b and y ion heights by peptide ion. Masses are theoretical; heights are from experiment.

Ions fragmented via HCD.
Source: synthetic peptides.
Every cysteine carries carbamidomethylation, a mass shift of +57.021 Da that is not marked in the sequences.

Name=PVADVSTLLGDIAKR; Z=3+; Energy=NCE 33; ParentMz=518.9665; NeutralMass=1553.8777
Ion m/z | Abundance [%] | annotation
175.119 | 28 | y1+
197.128 | 30 | b2+
244.171 | 7 | y4++
268.166 | 13 | b3+
330.195 | 11 | y6++
374.251 | 13 | y3+
383.193 | 12 | b4+
386.737 | 15 | y7++
482.261 | 15 | b5+
487.335 | 18 | y4+
537.319 | 12 | y10++
586.854 | 11 | y11++
602.362 | 12 | y5+
644.367 | 12 | y12++
659.383 | 100 | y6+
670.341 | 26 | b7+
679.886 | 54 | y13++
729.420 | 23 | y14++
772.468 | 54 | y7+
783.425 | 8 | b8+
885.552 | 16 | y8+
//

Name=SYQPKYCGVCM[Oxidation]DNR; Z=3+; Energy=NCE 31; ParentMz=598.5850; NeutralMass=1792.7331
Ion m/z | Abundance [%] | annotation
175.119 | 16 | y1+
251.103 | 31 | b2+
289.162 | 64 | y2+
356.131 | 16 | y5++
379.161 | 16 | b3+
404.189 | 14 | y3+
551.224 | 18 | y4+
659.771 | 14 | y10++
708.297 | 100 | y11++
711.255 | 59 | y5+
772.326 | 7 | y12++
810.318 | 5 | b13++
810.323 | 5 | y6+
867.345 | 15 | y7+
984.424 | 7 | b8+
1027.375 | 11 | y8+
1190.439 | 19 | y9+
//

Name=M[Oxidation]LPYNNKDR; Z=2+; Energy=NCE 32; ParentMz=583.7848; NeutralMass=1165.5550
Ion m/z | Abundance [%] | annotation
175.119 | 18 | y1+
261.127 | 15 | b2+
290.146 | 2 | y2+
405.199 | 3 | y6++
418.241 | 2 | y3+
453.725 | 66 | y7++
532.284 | 3 | y4+
646.327 | 10 | y5+
809.390 | 11 | y6+
906.443 | 100 | y7+
1019.527 | 3 | y8+
//

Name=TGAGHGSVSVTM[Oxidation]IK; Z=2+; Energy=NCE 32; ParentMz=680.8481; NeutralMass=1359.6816
Ion m/z | Abundance [%] | annotation
147.113 | 54 | y1+
159.076 | 18 | b2+
230.114 | 9 | b3+
260.197 | 43 | y2+
287.135 | 6 | b4+
377.678 | 3 | b9++
407.232 | 25 | y3+
424.194 | 75 | b5+
427.212 | 6 | b10++
477.736 | 12 | b11++
481.215 | 32 | b6+
508.280 | 35 | y4+
537.784 | 75 | y10++
551.253 | 9 | b12++
566.295 | 29 | y11++
568.247 | 25 | b7+
601.814 | 24 | y12++
607.348 | 8 | y5+
630.324 | 13 | y13++
667.316 | 32 | b8+
694.380 | 34 | y6+
754.348 | 23 | b9+
793.449 | 16 | y7+
853.416 | 25 | b10+
880.481 | 27 | y8+
937.502 | 100 | y9+
954.464 | 23 | b11+
1074.561 | 10 | y10+
1101.499 | 26 | b12+
1131.583 | 5 | y11+
1202.620 | 3 | y12+
1214.583 | 9 | b13+
//

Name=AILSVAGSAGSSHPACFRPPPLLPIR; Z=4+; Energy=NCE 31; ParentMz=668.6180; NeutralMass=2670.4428
Ion m/z | Abundance [%] | annotation
175.119 | 10 | y1+
185.128 | 56 | b2+
298.213 | 14 | b3+
385.245 | 11 | b4+
451.795 | 2 | y8++
484.313 | 2 | b5+
557.649 | 3 | y14+++
586.659 | 2 | y15+++
615.670 | 2 | y16+++
618.323 | 2 | b14++
634.677 | 12 | y17+++
658.356 | 15 | y18+++
683.395 | 2 | y11++
687.367 | 19 | y19+++
706.374 | 70 | y20+++
730.053 | 100 | y21+++
763.072 | 27 | b23+++
763.076 | 27 | y22+++
767.440 | 48 | y13++
792.086 | 40 | y23+++
795.423 | 3 | b24+++
829.781 | 20 | y24+++
835.969 | 14 | y14++
879.485 | 12 | y15++
923.001 | 7 | y16++
951.512 | 24 | y17++
987.031 | 12 | y18++
1030.547 | 7 | y19++
1059.057 | 15 | y20++
1094.576 | 11 | y21++
//